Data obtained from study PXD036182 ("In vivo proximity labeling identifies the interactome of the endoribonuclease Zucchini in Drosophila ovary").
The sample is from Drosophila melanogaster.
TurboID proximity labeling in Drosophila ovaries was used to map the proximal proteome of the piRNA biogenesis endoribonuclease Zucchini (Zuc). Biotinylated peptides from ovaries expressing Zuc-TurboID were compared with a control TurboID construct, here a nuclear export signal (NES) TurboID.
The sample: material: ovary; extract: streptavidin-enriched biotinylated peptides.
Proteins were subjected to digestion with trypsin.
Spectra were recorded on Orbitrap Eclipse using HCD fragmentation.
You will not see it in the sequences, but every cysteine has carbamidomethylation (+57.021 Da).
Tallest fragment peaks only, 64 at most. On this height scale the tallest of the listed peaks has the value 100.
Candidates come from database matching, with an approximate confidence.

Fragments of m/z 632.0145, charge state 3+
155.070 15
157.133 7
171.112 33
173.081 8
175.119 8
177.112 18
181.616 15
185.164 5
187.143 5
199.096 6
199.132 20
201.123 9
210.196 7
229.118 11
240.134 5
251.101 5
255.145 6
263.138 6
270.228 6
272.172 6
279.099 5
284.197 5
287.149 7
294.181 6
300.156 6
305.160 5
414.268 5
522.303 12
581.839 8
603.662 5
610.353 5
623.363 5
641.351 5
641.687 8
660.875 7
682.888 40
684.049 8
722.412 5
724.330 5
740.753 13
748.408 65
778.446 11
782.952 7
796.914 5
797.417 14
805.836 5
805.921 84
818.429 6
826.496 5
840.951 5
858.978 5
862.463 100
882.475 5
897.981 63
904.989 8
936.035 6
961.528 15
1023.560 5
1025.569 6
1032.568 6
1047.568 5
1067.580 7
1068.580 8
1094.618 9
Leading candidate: VALDMTTLTIMRYLPR [almost certain, 99%]
Mods: none
Chemical formula: C84H144N22O23S2
Precursor mass error: +0.0 ppm
Explained intensity: 57%
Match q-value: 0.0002
Precursor neutral mass: 1893.022 Da
Order taken from the database: L8-L14
Assigned peaks: 171.112 (b2); 175.119 (y1); 201.123 (LD-CO internal); 229.118 (LD internal); 255.145 (y2-NH3); 272.172 (y2); 284.197 (b3); 300.156 (ALD internal); 581.839 (y9^2); 623.363 (y10-H2O^2); 682.888 (y11^2); 748.408 (y12^2); 796.914 (y13-H2O^2); 805.921 (y13^2); 818.429 (y6-NH3); 862.463 (y14^2); 897.981 (y15^2); 1032.568 (y8-NH3)